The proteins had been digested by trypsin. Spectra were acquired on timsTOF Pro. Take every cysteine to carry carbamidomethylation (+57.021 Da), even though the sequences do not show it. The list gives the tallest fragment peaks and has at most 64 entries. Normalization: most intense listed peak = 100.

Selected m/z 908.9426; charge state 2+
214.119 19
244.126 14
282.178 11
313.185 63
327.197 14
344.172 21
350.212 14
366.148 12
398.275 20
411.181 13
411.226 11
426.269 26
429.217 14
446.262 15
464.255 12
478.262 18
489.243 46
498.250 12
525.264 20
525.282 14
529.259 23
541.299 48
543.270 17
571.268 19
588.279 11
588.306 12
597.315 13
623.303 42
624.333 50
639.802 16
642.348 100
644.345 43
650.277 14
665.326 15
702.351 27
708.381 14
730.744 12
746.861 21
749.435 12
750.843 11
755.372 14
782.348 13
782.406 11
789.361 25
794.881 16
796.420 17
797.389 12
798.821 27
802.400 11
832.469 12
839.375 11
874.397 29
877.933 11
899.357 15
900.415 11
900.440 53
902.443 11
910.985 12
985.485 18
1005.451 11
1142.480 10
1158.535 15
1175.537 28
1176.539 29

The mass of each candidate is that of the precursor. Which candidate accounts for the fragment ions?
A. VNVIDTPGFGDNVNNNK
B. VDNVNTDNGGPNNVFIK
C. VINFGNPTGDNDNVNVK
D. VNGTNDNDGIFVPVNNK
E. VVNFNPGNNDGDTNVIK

A. Counting the matched b and y ions gives 13 for A, 0 for B, 3 for C, 2 for D and 1 for E.

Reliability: 99%
Peak labels: b6 (642.348), b3 (313.185), precursor-NH3 2+ (900.440), b6-H2O (624.333), b5 (541.299), y4 (489.243), y8 (874.397), y11 13C (1176.539), y11 (1175.537), y6 (702.351), b4 (426.269), a4 (398.275), b2 (214.119), b8 (796.420), y11-NH3 (1158.535), y2-NH3 (244.126), y5 (588.306), y11 2+ (588.279), y15 2+ (802.400)